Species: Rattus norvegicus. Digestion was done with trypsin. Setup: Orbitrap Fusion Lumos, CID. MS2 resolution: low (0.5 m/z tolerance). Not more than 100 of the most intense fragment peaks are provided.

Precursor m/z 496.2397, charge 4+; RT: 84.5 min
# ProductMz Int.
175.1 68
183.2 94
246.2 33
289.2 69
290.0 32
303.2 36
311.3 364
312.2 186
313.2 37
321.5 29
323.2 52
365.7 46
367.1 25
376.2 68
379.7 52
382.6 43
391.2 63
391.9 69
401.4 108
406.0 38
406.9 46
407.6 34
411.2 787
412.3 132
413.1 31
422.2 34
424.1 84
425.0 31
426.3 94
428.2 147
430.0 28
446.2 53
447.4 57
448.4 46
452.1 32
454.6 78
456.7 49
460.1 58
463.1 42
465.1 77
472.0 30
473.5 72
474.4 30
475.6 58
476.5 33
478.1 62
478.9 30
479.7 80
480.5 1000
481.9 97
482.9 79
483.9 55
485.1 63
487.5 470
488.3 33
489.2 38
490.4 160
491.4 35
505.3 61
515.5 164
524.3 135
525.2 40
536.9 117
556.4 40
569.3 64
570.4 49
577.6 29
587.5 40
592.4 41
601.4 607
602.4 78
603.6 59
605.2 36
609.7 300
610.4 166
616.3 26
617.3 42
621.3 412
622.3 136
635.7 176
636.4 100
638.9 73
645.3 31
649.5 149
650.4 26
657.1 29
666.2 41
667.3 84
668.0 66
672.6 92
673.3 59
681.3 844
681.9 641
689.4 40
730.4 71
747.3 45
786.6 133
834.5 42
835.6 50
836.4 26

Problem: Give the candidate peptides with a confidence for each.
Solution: (tmt)-M(ox)DITHDNEC(cam)PIVHR, 99%

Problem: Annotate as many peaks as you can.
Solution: 681.3 is b9++; 411.2 is y3; 601.4 is b8++; 621.3 is y5; 311.3 is y5++; 622.3 is y5 iso1; 524.3 is y4; 786.6 is b11++; 412.3 is y3 iso1; 536.9 is b7++; 426.3 is y10+++; 479.7 is b6++; 175.1 is y1; 525.2 is y4 iso1; 605.2 is b3

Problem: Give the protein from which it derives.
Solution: Glycogen debranching enzyme (Agl, A6HVA9), residues 622 to 635.